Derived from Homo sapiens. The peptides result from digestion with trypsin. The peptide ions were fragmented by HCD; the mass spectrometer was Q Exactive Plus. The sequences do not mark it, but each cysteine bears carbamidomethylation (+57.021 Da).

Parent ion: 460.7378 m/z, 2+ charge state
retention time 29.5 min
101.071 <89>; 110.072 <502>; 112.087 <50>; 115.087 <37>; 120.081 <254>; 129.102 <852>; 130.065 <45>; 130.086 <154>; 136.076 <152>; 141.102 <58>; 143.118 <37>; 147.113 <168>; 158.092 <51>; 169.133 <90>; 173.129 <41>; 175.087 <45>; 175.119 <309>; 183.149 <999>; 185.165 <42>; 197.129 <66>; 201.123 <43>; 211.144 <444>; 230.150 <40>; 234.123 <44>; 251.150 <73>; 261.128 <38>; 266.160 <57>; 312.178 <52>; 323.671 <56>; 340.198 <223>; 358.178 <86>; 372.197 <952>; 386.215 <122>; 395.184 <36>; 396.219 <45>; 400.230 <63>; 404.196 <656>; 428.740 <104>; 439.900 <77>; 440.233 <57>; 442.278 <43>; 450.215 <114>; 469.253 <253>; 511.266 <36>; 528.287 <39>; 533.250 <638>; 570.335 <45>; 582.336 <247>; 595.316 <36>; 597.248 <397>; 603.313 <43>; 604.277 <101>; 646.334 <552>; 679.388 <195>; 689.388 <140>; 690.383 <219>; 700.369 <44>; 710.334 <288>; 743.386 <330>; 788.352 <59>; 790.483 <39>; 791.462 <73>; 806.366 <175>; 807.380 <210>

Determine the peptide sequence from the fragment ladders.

Precursor m/z 460.7378 at 2+ works out to 919.461 Da neutral mass.

Stepping through the y ions from the C-terminus, beginning from water plus a proton (19.018):
y1 175.119: +156.101 = R
y3 450.215: +275.096 = a gap (could be M(+15.99) + Q, in either order)
y4 597.248: +147.033 = M(+15.99)
y5 710.334: +113.086 = L/I
y6 807.380: +97.046 = P
Difference between MH+ and the last y ion: 113.09 = L/I

That gives LPLM(ox)[gap 275.096]R; these steps do not settle the rest. Each L may be isoleucine.

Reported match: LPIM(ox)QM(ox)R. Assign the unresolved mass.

275.096 Da is QM(ox), whose residues add up to 275.094.
Its calculated mass is 919.462 Da, and the precursor gives 919.461.

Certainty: high
Ions assigned: a2 (183.149), y6-CH4SO 2+ (372.197), y6 2+ (404.196), y4-CH4SO (533.250), y5-CH4SO (646.334), b2 (211.144), y4 (597.248), y6-CH4SO (743.386), y1 (175.119), y5 (710.334), y6 (807.380), y3-CH4SO (386.215), y3 (450.215), prec-CH4SO 2+ (428.740), imm. Q (101.071), int PIM(ox) (358.178), y1-NH3 (158.092), imm. R-NH3 (112.087)